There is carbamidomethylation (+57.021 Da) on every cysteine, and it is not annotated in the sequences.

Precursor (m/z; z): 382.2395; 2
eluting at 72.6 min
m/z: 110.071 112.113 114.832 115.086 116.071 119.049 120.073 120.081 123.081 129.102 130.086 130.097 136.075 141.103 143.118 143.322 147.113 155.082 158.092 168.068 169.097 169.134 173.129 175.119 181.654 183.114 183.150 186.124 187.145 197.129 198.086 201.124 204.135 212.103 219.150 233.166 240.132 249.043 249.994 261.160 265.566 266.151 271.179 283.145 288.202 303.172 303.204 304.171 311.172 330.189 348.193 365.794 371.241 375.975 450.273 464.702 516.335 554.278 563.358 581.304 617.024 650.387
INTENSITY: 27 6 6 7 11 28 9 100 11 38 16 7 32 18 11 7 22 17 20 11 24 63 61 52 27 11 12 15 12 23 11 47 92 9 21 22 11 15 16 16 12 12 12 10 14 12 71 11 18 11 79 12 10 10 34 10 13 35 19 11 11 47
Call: ISLFVGK
Probability correct: 0.99
Alternatives: none
Modifications: none
Formula: C37H62N8O9
Matched intensity: 45%
Cleavages seen: 6 of 6
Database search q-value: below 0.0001
Species: Mycobacterium tuberculosis
Precursor neutral mass: 762.464 Da
Residues whose order the peaks leave open: none
Labelled peaks:
mz,ion
120.081,F immonium
204.135,y2
348.193,SLF internal
303.204,y3
173.129,a2
201.124,b2
650.387,y6
129.102,y1-18
450.273,y4
147.113,y1
563.358,y5
130.086,y1-17
186.124,y2-18
183.114,b2-18

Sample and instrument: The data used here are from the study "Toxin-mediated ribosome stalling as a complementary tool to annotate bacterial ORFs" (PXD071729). Source species: Mycobacterium tuberculosis H37Rv. Protease: trypsin. The mass spectrometer was Orbitrap Eclipse.